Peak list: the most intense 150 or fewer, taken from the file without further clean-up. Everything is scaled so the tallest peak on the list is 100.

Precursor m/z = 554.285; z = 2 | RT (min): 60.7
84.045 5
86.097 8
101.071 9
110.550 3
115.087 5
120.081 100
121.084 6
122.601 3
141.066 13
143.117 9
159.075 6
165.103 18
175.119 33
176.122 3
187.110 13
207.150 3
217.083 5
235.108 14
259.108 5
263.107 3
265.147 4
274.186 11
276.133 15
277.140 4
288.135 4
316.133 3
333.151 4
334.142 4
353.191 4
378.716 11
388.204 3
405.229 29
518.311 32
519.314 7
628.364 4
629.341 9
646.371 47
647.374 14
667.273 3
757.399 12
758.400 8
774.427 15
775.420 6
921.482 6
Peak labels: y1 +R 175.12, y2 +V 274.19, y3 +M 405.23, y4 +I 518.31, y5 +Q 646.37, y6 +Q 774.43, b3 +ADF 334.14, y3-NH3 388.20, y5-NH3 629.34, y6-NH3 757.40, b3-H2O 316.13, a2 159.08, internal-FQ 276.13, immonium Q-NH3 84.05, immonium L/I 86.10, immonium Q 101.07, immonium F 120.08, immonium F 13C 121.08, y1 13C 176.12, y4 13C 519.31, y5 13C 647.37, y6-NH3 13C 758.40
Sequences that fit:
1) ADFQQIMVR (99%)
Modified residues: none
Molecular formula: C48H78N14O14S
Explained intensity: 72%
Bond coverage: 6 of 8
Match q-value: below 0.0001
Protein: ABC transporter, substrate-binding protein (SPD_0150, A0A0H2ZR50)
Position in protein: 179-187
Protein's organism: Streptococcus pneumoniae
Neutral mass: 1106.555 Da

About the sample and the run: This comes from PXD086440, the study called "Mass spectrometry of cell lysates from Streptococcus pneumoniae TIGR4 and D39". Species in the dataset: Streptococcus pneumoniae TIGR4 and Streptococcus pneumoniae D39. Conditions of this sample: strain: D39; genotype: wild type; material: cell lysate; extract: size-exclusion fractions 4-5, >10 kDa, SDS-PAGE band. Peptides were produced with trypsin as the protease. Acquired on Q Exactive HF.